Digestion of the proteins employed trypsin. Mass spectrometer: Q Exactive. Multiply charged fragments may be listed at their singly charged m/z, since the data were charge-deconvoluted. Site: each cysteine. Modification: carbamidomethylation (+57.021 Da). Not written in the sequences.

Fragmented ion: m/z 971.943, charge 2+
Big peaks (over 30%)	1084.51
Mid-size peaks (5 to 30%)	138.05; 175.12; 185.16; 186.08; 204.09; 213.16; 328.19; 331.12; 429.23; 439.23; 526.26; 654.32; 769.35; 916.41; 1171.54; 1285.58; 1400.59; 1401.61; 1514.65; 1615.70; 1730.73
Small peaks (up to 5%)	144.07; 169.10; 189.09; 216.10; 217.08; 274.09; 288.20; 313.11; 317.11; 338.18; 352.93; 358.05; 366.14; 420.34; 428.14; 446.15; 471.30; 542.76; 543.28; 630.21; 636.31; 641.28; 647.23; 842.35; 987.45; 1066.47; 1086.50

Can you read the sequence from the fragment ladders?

Neutral mass 1941.871 Da (precursor m/z 971.943, 2+).

y ladder (C-terminus first), start = water + proton (19.018):
y1 175.12: +156.10 = R
y2 338.18: +163.06 = Y
y3 439.23: +101.05 = T
y4 526.26: +87.03 = S
y5 654.32: +128.06 = Q
y6 769.35: +115.03 = D
y7 916.41: +147.06 = F
y8 987.45: +71.04 = A
y9 1084.51: +97.06 = P
y10 1171.54: +87.03 = S
y11 1285.58: +114.04 = N
y13 1514.65: +229.07 = a gap (could be D + N, in either order)
y14 1615.70: +101.05 = T
y15 1730.73: +115.03 = D
From the final y ion to the full peptide (MH+): 212.15 = a gap (could be L/I + V, in either order)

b series from the N-terminal end, starting value H+ (1.007):
b2 213.16: +212.15 = a gap (could be L/I + V, in either order)
b3 328.19: +115.03 = D
b4 429.23: +101.04 = T
b5 543.28: +114.05 = N

The complement of y 1285.58 lies 115.03 from b 543.28: D

Putting the steps together: <212.15>DTNDNSPAFDQSTYR. This is not a full sequence.

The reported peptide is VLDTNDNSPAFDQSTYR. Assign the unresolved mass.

The gap of 212.15 is VL, calculated 212.152.
Its calculated mass is 1941.870 Da, and the precursor gives 1941.871.

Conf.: high, 99%
Ions assigned:
| m/z | ion |
|---|---|
| 175.12 | y1 |
| 338.18 | y2 |
| 439.23 | y3 |
| 526.26 | y4 |
| 654.32 | y5 |
| 769.35 | y6 |
| 916.41 | y7 |
| 987.45 | y8 |
| 1084.51 | y9 |
| 542.76 | y9++ |
| 1171.54 | y10 |
| 1285.58 | y11 |
| 1514.65 | y13 |
| 1615.70 | y14 |
| 1730.73 | y15 |
| 213.16 | b2 |
| 328.19 | b3 |
| 429.23 | b4 |
| 543.28 | b5 |
| 636.31 | y5-H2O |
| 641.28 | b6-NH3 |
| 842.35 | b8-NH3 |
| 185.16 | a2 |
| 169.10 | int. PA |
| 189.09 | int. ST |
| 216.10 | int. TN |
| 217.08 | int. DT |
| 313.11 | int. DTN-H2O |
| 317.11 | int. DNS |
| 331.12 | int. DTN |
| 446.15 | int. DTND |